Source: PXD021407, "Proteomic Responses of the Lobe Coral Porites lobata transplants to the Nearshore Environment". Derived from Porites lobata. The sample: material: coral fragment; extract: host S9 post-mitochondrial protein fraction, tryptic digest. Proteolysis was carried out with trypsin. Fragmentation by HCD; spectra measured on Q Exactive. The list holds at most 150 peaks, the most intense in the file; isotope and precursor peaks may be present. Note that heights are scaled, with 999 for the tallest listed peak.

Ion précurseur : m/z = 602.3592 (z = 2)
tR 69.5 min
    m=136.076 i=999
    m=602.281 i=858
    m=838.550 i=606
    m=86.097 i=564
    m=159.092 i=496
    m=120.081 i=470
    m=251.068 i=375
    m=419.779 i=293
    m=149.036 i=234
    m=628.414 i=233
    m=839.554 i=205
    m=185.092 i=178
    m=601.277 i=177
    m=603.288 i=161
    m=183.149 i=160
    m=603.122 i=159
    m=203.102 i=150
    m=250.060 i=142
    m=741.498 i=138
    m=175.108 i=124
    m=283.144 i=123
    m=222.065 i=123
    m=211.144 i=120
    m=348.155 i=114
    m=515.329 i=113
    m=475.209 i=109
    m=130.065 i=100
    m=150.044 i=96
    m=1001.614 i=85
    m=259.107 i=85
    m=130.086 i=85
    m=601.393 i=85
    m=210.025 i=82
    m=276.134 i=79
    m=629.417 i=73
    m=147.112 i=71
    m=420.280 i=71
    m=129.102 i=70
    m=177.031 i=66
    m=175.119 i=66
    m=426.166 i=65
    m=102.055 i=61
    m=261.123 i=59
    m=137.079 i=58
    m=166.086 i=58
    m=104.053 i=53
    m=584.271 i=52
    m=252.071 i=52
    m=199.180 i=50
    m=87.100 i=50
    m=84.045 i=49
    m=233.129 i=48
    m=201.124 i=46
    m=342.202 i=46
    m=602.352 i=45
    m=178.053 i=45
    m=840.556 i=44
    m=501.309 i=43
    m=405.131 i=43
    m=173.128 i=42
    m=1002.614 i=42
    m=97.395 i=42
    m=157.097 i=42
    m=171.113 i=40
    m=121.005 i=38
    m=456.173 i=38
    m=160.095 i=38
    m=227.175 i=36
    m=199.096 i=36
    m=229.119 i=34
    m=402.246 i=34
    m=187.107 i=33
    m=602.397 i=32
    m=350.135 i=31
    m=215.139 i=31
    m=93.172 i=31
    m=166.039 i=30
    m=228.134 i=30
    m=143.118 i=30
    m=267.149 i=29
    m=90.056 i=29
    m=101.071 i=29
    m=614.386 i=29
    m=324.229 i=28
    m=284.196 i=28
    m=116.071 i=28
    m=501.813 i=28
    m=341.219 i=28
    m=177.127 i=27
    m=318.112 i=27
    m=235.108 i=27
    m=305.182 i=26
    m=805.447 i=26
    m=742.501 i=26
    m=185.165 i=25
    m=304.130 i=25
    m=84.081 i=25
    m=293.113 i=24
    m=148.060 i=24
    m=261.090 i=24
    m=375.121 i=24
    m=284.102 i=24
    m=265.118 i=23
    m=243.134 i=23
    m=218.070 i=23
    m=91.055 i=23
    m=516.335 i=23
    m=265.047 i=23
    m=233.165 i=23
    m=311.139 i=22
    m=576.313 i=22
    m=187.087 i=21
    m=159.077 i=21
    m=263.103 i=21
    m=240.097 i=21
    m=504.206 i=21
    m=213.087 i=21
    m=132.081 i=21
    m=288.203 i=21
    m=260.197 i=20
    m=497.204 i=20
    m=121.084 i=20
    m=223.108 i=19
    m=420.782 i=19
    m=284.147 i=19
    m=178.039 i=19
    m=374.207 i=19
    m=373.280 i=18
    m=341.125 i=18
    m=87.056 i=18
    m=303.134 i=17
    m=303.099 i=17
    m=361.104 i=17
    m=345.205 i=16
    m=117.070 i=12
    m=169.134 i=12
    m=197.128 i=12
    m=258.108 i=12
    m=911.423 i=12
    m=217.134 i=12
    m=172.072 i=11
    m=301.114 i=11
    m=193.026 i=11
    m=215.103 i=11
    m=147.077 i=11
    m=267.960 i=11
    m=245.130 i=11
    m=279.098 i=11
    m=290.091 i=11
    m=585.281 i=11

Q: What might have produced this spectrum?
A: TTYPIILNLR 0.99

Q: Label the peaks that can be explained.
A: 175.119 -> y(1), 288.203 -> y(2), 402.246 -> y(3), 515.329 -> y(4), 628.414 -> y(5), 741.498 -> y(6), 838.550 -> y(7), 419.779 -> y(7)(2+), 1001.614 -> y(8), 501.309 -> y(8)(2+), 203.102 -> b(2), 185.092 -> b(2)-18, 348.155 -> b(3)-18, 175.108 -> a(2), 183.149 -> internal-PI-28, 199.180 -> internal-II-28, 211.144 -> internal-PI, 227.175 -> internal-II, 228.134 -> internal-LN, 233.129 -> internal-YP-28, 261.123 -> internal-YP, 265.118 -> internal-TY, 324.229 -> internal-PII, 341.219 -> internal-ILN, 374.207 -> internal-YPI, 86.097 -> imm. L/I, 87.056 -> imm. N, 136.076 -> imm. Y, 87.100 -> imm. L/I isotope, 137.079 -> imm. Y isotope, 420.280 -> y(7)(2+) isotope, 420.782 -> y(7)(2+) 2nd isotope, 501.813 -> y(8)(2+) isotope, 516.335 -> y(4) isotope, 629.417 -> y(5) isotope, 742.501 -> y(6) isotope, 839.554 -> y(7) isotope, 840.556 -> y(7) 2nd isotope, 1002.614 -> y(8) isotope